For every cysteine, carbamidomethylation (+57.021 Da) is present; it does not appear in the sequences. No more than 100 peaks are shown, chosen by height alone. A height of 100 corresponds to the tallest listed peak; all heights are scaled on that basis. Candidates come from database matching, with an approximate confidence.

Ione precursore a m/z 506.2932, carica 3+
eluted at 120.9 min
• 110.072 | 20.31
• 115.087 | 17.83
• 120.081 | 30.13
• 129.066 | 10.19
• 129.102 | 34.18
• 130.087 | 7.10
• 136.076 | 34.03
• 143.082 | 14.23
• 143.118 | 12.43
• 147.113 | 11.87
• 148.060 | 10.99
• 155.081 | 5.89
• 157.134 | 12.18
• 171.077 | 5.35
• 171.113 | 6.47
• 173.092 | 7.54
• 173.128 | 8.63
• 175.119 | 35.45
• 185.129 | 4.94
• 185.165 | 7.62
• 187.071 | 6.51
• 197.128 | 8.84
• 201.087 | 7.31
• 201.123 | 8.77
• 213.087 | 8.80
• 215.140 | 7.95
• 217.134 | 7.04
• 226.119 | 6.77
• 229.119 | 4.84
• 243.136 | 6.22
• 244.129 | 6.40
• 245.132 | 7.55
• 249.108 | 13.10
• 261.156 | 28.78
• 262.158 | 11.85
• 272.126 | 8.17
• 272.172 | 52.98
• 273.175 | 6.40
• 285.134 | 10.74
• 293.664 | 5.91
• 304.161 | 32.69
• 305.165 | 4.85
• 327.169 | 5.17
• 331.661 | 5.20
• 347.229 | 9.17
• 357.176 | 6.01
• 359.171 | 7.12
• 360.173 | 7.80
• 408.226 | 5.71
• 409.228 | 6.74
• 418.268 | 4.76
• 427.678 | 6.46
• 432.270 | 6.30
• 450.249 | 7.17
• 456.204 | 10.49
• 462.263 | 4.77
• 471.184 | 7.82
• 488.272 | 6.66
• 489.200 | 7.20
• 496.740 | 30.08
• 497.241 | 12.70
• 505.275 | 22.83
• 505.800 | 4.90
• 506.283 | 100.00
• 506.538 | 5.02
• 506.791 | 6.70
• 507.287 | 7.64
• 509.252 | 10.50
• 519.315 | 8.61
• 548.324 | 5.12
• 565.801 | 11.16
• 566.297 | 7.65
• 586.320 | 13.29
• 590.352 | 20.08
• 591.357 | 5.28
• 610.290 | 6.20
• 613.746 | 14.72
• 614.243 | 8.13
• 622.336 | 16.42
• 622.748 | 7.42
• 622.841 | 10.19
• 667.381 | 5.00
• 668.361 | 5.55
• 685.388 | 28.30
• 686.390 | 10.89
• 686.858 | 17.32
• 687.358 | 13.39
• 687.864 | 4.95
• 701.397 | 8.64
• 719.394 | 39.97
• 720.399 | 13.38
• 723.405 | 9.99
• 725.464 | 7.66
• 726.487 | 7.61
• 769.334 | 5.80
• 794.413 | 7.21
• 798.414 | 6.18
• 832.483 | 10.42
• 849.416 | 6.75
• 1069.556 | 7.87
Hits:
* TKDLQVIEATATVK | 99%
Error: +4.6 ppm; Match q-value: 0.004; Observed mass: 1515.858 Da; Specificity: one end was not made by the enzyme
Annotation: 129.102 y1-H2O+, 130.087 y1-NH3+, 147.113 y1+, 173.092 b3++, 201.123 y4-NH3++, 226.119 int(ATA-H2O), 244.129 int(ATA), 293.664 b5++, 327.169 b3-H2O+, 347.229 y3+, 357.176 int(DLQ), 408.226 y8-NH3++, 418.268 y4+, 519.315 y5+, 586.320 b5+, 590.352 y6+, 591.357 y6+ M+1, 667.381 b6-H2O+, 668.361 b6-NH3+, 685.388 b6+, 686.390 b6+ M+1, 719.394 y7+, 720.399 y7+ M+1, 832.483 y8+

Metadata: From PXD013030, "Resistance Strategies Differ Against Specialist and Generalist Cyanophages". Experimental condition: organism: Synechococcus; treatment: cyanophage infection. Cleavage enzyme: trypsin. Instrument: Q Exactive, HCD.